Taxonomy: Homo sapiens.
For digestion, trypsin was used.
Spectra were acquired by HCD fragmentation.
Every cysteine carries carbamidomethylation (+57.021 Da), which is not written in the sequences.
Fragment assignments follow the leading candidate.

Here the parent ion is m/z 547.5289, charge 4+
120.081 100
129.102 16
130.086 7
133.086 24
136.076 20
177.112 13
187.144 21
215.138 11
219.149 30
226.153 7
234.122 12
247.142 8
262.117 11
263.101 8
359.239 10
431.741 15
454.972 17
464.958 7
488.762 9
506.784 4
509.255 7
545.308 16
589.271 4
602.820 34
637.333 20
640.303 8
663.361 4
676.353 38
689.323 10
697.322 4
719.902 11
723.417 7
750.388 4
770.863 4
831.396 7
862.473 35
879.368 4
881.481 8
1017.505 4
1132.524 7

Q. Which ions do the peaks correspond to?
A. 359.239 y3+, 637.333 y5+, 862.473 y7+, 431.741 y7++, 488.762 y8++, 545.308 y9++, 602.820 y10++, 676.353 y11++, 689.323 b5+, 226.153 internal-PK, 263.101 internal-FD, 120.081 imm F, 136.076 imm Y

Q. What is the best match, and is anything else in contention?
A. FKYYSFFDLNPKYDAIR (prob. 99%)

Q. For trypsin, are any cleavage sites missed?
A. Number missed: 2, directly after K2 and K12.